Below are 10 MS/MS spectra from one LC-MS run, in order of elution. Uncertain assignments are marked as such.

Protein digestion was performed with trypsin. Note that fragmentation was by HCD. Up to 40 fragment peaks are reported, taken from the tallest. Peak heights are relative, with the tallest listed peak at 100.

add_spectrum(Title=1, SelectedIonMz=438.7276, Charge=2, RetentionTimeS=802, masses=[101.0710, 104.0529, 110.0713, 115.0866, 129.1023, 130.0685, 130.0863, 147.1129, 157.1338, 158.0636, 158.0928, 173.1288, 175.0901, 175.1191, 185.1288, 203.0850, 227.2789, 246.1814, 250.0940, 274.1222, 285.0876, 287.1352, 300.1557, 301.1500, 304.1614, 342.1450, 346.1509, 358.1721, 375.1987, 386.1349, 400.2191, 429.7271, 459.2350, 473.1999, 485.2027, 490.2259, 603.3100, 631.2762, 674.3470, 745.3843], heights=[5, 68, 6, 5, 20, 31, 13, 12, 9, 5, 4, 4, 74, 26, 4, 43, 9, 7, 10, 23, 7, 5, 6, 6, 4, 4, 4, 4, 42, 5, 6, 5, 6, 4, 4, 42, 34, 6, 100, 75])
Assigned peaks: nothing assigned
Candidates: none found
Neutral mass: 875.441 Da

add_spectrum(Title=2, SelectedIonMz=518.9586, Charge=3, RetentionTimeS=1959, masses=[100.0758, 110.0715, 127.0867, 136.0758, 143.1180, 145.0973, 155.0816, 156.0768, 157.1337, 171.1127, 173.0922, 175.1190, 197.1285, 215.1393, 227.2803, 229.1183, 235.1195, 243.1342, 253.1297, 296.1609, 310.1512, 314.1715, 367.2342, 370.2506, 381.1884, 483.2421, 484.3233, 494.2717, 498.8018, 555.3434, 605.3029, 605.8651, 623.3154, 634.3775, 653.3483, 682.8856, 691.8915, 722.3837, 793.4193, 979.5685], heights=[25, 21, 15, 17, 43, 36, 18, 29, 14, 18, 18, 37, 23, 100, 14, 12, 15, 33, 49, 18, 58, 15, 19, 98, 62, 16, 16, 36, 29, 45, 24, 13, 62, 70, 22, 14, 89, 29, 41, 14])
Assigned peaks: 175.12 = y1 +R | 484.32 = y4 +PLV | 370.25 = y6(2+) +VR | 498.80 = y9(2+) +AAD | 555.34 = y10(2+) +L | 605.87 = y11(2+) +T | 634.38 = y12(2+) +G | 691.89 = y13(2+) +D | 173.09 = b2 +AT | 979.57 = y9-NH3 | 682.89 = y13-H2O(2+) | 155.08 = b2-H2O | 145.10 = a2
Candidates:
1. ATDGTLAADVRPLVR - 0.99
Cleavages seen: 8 of 14
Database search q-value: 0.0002
Neutral mass: 1553.854 Da
Order not fixed by the main ion series: A1-T2, A7-D9, V10-R11, P12-V14

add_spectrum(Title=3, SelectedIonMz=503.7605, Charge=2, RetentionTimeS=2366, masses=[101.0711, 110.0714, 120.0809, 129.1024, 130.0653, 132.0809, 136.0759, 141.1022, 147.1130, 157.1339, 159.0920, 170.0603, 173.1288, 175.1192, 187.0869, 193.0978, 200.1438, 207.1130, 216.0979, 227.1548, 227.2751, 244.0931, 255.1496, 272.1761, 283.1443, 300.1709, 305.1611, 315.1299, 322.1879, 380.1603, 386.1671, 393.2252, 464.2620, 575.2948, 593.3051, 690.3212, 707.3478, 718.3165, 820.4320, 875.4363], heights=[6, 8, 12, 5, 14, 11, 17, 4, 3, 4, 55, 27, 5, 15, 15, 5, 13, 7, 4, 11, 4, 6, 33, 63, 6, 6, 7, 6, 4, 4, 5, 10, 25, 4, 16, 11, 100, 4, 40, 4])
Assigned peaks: 175.12 = y1 +R | 322.19 = y2 +F | 393.23 = y3 +A | 464.26 = y4 +A | 593.31 = y5 +E | 707.35 = y6 +N | 820.43 = y7 +I | 300.17 = b2 +WI | 305.16 = y2-NH3 | 575.29 = y5-H2O | 690.32 = y6-NH3 | 272.18 = a2 | 216.10 = internal NE-CO | 244.09 = internal NE | 315.13 = internal NEA | 386.17 = internal NEAA | 120.08 = immonium F | 159.09 = immonium W
Candidates:
1. WINEAAFR - 0.99
Cleavages seen: 7 of 7
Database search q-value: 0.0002
Neutral mass: 1005.506 Da
Order not fixed by the main ion series: none

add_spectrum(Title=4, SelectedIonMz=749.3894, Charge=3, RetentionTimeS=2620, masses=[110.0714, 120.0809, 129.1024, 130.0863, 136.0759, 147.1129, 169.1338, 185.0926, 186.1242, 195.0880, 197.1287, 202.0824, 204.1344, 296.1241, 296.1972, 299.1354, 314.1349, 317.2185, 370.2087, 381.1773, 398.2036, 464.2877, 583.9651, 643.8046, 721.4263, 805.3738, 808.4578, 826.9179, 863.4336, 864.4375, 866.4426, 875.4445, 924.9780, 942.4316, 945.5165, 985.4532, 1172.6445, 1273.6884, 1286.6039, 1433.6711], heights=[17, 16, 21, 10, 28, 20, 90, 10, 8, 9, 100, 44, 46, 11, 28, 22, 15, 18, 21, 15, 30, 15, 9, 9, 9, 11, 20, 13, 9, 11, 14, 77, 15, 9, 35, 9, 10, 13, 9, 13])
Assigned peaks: 147.11 = y1 +K | 204.13 = y2 +G | 317.22 = y3 +I | 464.29 = y4 +F | 721.43 = y7 +GTV | 808.46 = y8 +S | 945.52 = y9 +H | 1172.64 = y11 +NI | 1273.69 = y12 +T | 826.92 = y15(2+) +SEY | 875.44 = y16(2+) +P | 924.98 = y17(2+) +V | 202.08 = b2 +SN | 299.14 = b3 +P | 398.20 = b4 +V | 129.10 = y1-H2O | 130.09 = y1-NH3 | 186.12 = y2-H2O | 866.44 = y16-H2O(2+) | 381.18 = b4-NH3 | 370.21 = a4 | 169.13 = internal PV-CO | 185.09 = internal PS | 197.13 = internal PV | 296.12 = internal PSE-H2O | 296.20 = internal PVV | 314.13 = internal PSE | 110.07 = immonium H | 120.08 = immonium F | 136.08 = immonium Y
Candidates:
1. SNPVVPSEYTNIHSGTVFIGK - 0.99
Cleavages seen: 14 of 20
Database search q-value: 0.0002
Neutral mass: 2245.146 Da
Order not fixed by the main ion series: S1-N2, S7-Y9, N11-I12, G15-V17

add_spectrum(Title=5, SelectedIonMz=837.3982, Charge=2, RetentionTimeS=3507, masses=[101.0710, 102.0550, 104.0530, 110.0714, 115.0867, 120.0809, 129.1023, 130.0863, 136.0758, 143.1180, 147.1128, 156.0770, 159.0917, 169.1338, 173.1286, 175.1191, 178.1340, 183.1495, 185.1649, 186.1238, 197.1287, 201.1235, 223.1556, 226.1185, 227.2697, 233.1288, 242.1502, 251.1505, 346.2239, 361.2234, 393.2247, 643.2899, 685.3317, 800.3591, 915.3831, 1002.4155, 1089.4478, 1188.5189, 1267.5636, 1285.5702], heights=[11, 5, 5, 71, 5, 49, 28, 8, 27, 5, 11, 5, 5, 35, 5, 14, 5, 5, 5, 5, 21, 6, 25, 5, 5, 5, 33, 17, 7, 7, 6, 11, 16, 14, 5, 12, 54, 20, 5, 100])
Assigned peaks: 175.12 = y1 +R | 393.22 = y3 +AF | 685.33 = y5 +YE | 800.36 = y6 +D | 915.38 = y7 +D | 1002.42 = y8 +S | 1089.45 = y9 +S | 1188.52 = y10 +V | 1285.57 = y11 +P | 643.29 = y11(2+) | 242.15 = b3 +AGL | 1267.56 = y11-H2O | 101.07 = a2 | 169.13 = internal PV-CO | 197.13 = internal PV | 102.06 = immonium E | 120.08 = immonium F | 136.08 = immonium Y
Candidates:
1. AGLFPVSSDDYEAFR - 0.99
Cleavages seen: 10 of 14
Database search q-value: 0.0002
Neutral mass: 1672.782 Da
Order not fixed by the main ion series: A1-L3, Y11-E12, A13-F14

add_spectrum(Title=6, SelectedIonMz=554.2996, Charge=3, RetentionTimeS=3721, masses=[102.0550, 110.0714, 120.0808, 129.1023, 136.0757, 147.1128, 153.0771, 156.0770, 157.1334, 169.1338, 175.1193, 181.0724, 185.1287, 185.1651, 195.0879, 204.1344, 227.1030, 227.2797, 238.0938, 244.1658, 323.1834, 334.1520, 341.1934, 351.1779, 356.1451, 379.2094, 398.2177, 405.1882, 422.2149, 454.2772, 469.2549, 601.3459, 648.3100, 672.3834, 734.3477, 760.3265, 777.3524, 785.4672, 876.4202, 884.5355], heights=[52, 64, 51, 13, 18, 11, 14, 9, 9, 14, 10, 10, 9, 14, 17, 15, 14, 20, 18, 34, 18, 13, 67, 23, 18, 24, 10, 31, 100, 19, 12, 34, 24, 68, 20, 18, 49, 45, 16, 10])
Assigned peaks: 147.11 = y1 +K | 204.13 = y2 +G | 341.19 = y3 +H | 454.28 = y4 +I | 601.35 = y5 +F | 672.38 = y6 +A | 785.47 = y7 +L | 884.54 = y8 +V | 181.07 = b1 +[Carbamyl]-H | 238.09 = b2 +G | 351.18 = b3 +L | 422.21 = b4 +A | 648.31 = b6 +PE | 777.35 = b7 +E | 876.42 = b8 +V | 129.10 = y1-H2O | 153.08 = a1 | 323.18 = a3 | 157.13 = internal LA-CO | 185.13 = internal LA | 195.09 = internal HG | 227.10 = internal PE | 356.15 = internal PEE | 398.22 = internal FIH | 469.25 = internal AFIH | 102.06 = immonium E | 110.07 = immonium H | 120.08 = immonium F
Candidates:
1. [Carbamyl]-HGLAPEEVLAFIHGK - 0.85
Cleavages seen: 13 of 14
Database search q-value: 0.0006
Neutral mass: 1659.877 Da
Order not fixed by the main ion series: P5-E6

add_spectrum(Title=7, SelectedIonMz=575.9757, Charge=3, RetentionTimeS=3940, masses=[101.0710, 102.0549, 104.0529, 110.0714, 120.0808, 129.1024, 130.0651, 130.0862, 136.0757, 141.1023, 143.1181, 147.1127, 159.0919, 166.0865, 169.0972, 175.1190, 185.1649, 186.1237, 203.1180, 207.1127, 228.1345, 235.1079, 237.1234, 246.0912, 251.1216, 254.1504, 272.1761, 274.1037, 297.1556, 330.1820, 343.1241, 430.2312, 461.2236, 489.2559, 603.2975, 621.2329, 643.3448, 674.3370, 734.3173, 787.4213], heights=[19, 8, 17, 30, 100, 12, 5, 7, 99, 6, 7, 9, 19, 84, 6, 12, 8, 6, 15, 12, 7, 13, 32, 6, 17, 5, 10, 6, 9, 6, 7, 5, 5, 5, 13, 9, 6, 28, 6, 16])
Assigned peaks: 175.12 = y1 +R | 489.26 = y3 +WQ | 603.30 = y4 +N | 674.34 = y5 +A | 787.42 = y6 +I | 643.34 = b5 | 272.18 = a2 | 101.07 = immonium Q | 102.05 = immonium E | 159.09 = immonium W
Candidates:
1. WLETLPAQIANWQR - 0.90
Cleavages seen: 6 of 13
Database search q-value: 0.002
Neutral mass: 1724.905 Da
Order not fixed by the main ion series: W1-L5, P6-Q8, W12-Q13

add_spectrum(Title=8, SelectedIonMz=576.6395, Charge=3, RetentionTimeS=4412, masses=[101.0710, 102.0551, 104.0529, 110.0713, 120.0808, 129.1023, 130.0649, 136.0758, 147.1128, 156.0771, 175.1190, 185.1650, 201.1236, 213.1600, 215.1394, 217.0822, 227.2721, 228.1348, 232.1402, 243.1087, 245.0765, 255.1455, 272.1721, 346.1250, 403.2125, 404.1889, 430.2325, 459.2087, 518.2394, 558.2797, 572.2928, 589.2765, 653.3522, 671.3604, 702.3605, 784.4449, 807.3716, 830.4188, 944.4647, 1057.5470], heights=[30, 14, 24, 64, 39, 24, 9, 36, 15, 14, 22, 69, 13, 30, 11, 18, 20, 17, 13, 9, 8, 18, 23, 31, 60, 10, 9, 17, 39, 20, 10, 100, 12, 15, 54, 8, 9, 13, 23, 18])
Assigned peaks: 175.12 = y1 +R | 272.17 = y2 +P | 403.21 = y3 +M | 518.24 = y4 +D | 589.28 = y5 +A | 702.36 = y6 +L | 830.42 = y7 +Q | 944.46 = y8 +N | 1057.55 = y9 +L | 213.16 = b2 +LV | 558.28 = b5 +TDE | 671.36 = b6 +I | 784.44 = b7 +L | 255.15 = y2-NH3 | 653.35 = b6-H2O | 185.17 = a2 | 201.12 = internal VT | 217.08 = internal TD | 228.13 = internal LN | 243.11 = internal NQ | 245.08 = internal DE | 346.13 = internal TDE | 459.21 = internal TDEI | 101.07 = immonium Q | 102.06 = immonium E | 104.05 = immonium M
Candidates:
1. LVTDEILNQLADMPR - 0.99
Cleavages seen: 11 of 14
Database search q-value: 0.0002
Neutral mass: 1726.897 Da
Order not fixed by the main ion series: L1-V2, T3-E5

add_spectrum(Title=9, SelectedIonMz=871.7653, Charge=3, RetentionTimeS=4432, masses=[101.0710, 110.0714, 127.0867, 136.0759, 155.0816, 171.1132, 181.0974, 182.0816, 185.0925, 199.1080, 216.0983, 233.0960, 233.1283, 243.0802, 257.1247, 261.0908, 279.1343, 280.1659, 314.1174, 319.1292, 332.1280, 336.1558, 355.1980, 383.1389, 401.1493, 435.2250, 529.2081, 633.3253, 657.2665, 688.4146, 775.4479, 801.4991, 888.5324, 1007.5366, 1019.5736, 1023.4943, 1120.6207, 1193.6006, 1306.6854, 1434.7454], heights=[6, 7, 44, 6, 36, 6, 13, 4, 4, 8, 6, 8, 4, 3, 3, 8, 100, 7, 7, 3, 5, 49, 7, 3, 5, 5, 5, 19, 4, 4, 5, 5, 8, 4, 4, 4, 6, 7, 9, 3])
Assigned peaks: 182.08 = y1 +Y | 279.13 = y2 +P | 336.16 = y3 +G | 435.23 = y4 +V | 633.33 = y6 +PT | 261.09 = b2 +EM | 332.13 = b3 +A | 243.08 = b2-H2O | 314.12 = b3-H2O | 401.15 = b4-H2O | 529.21 = b5-H2O | 657.27 = b6-H2O | 233.10 = a2 | 127.09 = internal GP-CO | 155.08 = internal GP | 171.11 = internal IG | 181.10 = internal PT-H2O | 199.11 = internal PT | 216.10 = internal SQ | 257.12 = internal QQ | 355.20 = internal SGPL | 101.07 = immonium Q | 110.07 = immonium H | 136.08 = immonium Y
Candidates:
1. EMASQQGETMSGPLHIGLIPTVGPY - 0.90
Cleavages seen: 7 of 24
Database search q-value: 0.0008
Neutral mass: 2612.274 Da
Order not fixed by the main ion series: E1-M2, S4-I19, P20-T21

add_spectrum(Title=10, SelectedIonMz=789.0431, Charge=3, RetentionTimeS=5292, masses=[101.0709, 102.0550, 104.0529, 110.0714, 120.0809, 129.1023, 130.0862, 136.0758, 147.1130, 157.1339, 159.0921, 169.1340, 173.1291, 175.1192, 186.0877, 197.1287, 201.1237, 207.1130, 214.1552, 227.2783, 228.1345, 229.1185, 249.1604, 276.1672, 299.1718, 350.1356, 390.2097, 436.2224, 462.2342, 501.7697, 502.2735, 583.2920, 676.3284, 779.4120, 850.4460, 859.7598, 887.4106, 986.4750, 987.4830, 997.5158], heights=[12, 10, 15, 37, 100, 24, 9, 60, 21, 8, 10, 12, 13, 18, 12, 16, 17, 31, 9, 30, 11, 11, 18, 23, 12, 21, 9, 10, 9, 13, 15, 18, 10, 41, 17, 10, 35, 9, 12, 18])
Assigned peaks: 147.11 = y1 +K | 436.22 = y4 +TMG | 583.29 = y5 +F | 779.41 = y7 +PV | 390.21 = y7(2+) | 850.45 = y8 +A | 997.52 = y9 +F | 350.14 = b3 +SFD | 676.33 = b6 +LNV | 129.10 = y1-H2O | 130.09 = y1-NH3 | 207.11 = a2 | 169.13 = internal PV-CO | 186.09 = internal AN | 197.13 = internal PV | 201.12 = internal DL-CO | 228.13 = internal LN | 229.12 = internal DL | 104.05 = immonium M | 120.08 = immonium F
Candidates:
1. SFDLNVANMDNFFAPVFTMGK - 0.90
Cleavages seen: 8 of 20
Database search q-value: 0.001
Neutral mass: 2364.107 Da
Order not fixed by the main ion series: S1-D3, L4-V6, A7-F12, P15-V16, T18-G20